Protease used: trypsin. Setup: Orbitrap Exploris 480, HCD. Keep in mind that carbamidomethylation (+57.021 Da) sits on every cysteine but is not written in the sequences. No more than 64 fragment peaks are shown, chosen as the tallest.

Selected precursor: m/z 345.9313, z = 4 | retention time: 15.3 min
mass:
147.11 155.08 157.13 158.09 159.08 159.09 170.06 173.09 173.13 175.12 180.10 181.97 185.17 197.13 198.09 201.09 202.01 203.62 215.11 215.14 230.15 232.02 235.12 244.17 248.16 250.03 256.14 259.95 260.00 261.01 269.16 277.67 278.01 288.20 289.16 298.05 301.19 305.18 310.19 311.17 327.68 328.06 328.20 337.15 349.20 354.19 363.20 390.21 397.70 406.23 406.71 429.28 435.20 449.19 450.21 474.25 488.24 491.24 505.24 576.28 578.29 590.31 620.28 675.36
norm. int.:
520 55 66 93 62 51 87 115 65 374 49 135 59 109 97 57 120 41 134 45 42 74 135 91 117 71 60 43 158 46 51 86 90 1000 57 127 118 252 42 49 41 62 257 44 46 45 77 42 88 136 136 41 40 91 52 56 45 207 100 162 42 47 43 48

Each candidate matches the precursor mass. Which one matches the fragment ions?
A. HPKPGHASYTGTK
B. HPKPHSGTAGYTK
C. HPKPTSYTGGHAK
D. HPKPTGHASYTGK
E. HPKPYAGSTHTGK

Option A.

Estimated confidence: 0.99
Labelled peaks:
y1 147.11
y4++ 203.62
y2-H2O 230.15
b2 235.12
y2 248.16
y3 305.18
b6++ 327.68
b7++ 363.20
b8-H2O++ 397.70
y4 406.23
b8++ 406.71
int. PGHAS 450.21
b9++ 488.24